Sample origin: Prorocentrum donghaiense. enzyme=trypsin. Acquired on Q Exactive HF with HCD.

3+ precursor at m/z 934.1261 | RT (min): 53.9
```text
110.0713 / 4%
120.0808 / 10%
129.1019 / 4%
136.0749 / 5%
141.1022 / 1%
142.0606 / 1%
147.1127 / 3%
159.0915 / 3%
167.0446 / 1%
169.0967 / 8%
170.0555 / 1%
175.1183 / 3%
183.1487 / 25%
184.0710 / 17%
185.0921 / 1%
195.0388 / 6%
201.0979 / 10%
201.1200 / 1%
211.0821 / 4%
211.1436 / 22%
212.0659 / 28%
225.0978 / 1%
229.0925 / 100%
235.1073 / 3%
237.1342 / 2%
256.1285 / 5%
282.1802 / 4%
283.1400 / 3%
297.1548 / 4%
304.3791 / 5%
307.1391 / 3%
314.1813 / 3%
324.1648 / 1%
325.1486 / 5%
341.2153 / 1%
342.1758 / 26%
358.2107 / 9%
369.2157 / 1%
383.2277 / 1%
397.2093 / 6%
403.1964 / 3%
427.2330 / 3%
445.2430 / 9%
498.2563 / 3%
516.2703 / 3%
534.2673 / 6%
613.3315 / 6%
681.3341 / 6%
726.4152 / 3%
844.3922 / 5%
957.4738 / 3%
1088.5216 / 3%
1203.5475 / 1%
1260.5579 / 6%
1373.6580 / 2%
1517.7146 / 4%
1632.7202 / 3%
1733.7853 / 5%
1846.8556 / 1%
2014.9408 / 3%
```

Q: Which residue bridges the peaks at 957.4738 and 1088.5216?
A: The spacing of 131.0478 matches methionine (M), whose residue mass is 131.0405.

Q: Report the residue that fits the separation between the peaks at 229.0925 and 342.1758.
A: Delta = 113.0833; match: leucine or isoleucine (L/I) (residue mass 113.0841).

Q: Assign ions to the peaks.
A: immonium H at 110.0713 | immonium F at 120.0808 | y(1)-H2O at 129.1019 | immonium Y at 136.0749 | internal-PA-CO at 141.1022 | y(1) at 147.1127 | internal-PA at 169.0967 | internal-IP-CO at 183.1487 | internal-SP at 185.0921 | a(2) at 201.0979 | b(2)-H2O at 211.0821 | internal-IP at 211.1436 | b(2)-NH3 at 212.0659 | internal-HS at 225.0978 | b(2) at 229.0925 | internal-FS at 235.1073 | internal-SPA at 256.1285 | internal-PAI at 282.1802 | a(3) at 314.1813 | b(3)-H2O at 324.1648 | b(3)-NH3 at 325.1486 | b(3) at 342.1758 | internal-PIF at 358.2107 | internal-PAIT at 383.2277 | y(3) at 397.2093 | internal-FSPA at 403.1964 | internal-PIFS at 445.2430 | internal-PAITD at 498.2563 | y(4) at 534.2673 | internal-PIFSPA at 613.3315 | y(5) at 681.3341 | y(6) at 844.3922 | y(7) at 957.4738 | y(8) at 1088.5216 | y(9) at 1203.5475 | y(10) at 1260.5579 | y(11) at 1373.6580 | y(13) at 1517.7146 | y(14) at 1632.7202 | y(15) at 1733.7853 | y(16) at 1846.8556 | y(18) at 2014.9408

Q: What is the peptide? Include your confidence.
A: NNIPIFSPAITDGSIGDMLYFHSYK - high, 99%

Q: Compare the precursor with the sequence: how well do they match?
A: Error -0.5 ppm vs. calculated m/z 934.1265.

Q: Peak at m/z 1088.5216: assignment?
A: The annotation at m/z 1088.5216 is y(8), which stands for the last 8 residues (MLYFHSYK), charge 1+.

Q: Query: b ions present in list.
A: b2 and b3.

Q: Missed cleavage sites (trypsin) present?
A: No missed cleavages.